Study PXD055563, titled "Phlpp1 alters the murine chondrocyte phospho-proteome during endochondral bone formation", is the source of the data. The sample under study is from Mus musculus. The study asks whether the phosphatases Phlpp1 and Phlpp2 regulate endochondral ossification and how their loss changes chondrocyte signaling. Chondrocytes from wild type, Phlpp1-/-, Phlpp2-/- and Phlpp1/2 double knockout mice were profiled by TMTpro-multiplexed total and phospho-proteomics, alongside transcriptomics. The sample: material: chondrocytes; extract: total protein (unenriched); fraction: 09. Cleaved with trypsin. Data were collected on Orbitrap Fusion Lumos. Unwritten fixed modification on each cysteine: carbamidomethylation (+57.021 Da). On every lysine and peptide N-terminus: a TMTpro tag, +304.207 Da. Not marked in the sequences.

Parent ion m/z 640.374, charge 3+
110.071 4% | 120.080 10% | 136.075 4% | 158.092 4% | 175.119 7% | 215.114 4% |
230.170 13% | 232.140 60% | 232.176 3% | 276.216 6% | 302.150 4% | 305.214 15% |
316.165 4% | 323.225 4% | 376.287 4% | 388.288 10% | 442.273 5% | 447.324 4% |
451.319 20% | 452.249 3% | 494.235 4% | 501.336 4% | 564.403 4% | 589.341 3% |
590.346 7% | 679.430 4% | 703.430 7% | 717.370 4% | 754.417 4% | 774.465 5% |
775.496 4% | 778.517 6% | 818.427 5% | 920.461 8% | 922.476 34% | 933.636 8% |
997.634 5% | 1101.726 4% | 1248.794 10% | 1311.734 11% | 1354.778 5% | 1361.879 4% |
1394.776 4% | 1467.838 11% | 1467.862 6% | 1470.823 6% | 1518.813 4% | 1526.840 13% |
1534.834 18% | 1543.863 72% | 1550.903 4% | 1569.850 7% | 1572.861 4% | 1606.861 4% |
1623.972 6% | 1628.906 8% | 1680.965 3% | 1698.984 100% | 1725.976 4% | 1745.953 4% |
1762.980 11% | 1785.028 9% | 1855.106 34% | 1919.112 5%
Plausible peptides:
1. M[Oxidation]LKPAFIFDGR: 99%
Modifications: oxidation on M1; Formula: C77[13C]14H145N17[15N]4O21S; Backbone bonds with an ion: 6 of 10; Order taken from the database: P4-I7, F8-D9
Peaks accounted for:
110.071 4% unknown | 120.080 10% imm. F | 136.075 4% unknown | 158.092 4% y1-NH3 | 175.119 7% y1 | 215.114 4% y2-NH3 |
230.170 13% unknown | 232.140 60% y2 | 232.176 3% unknown | 276.216 6% unknown | 302.150 4% unknown | 305.214 15% tag ion |
316.165 4% int PAF | 323.225 4% unknown | 376.287 4% unknown | 388.288 10% unknown | 442.273 5% unknown | 447.324 4% unknown |
451.319 20% unknown | 452.249 3% b1 | 494.235 4% y4 | 501.336 4% b2-CH4SO | 564.403 4% unknown | 589.341 3% unknown |
590.346 7% unknown | 679.430 4% unknown | 703.430 7% unknown | 717.370 4% unknown | 754.417 4% unknown | 774.465 5% unknown |
775.496 4% unknown | 778.517 6% unknown | 818.427 5% unknown | 920.461 8% unknown | 922.476 34% y8 | 933.636 8% b3-CH4SO |
997.634 5% b3 | 1101.726 4% b5-CH4SO | 1248.794 10% b6-CH4SO | 1311.734 11% unknown | 1354.778 5% y9 | 1361.879 4% b7-CH4SO |
1394.776 4% unknown | 1467.838 11% unknown | 1467.862 6% y10 | 1470.823 6% unknown | 1518.813 4% unknown | 1526.840 13% unknown |
1534.834 18% unknown | 1543.863 72% unknown | 1550.903 4% unknown | 1569.850 7% unknown | 1572.861 4% unknown | 1606.861 4% unknown |
1623.972 6% b9-CH4SO | 1628.906 8% unknown | 1680.965 3% unknown | 1698.984 100% unknown | 1725.976 4% unknown | 1745.953 4% unknown |
1762.980 11% unknown | 1785.028 9% unknown | 1855.106 34% unknown | 1919.112 5% precursor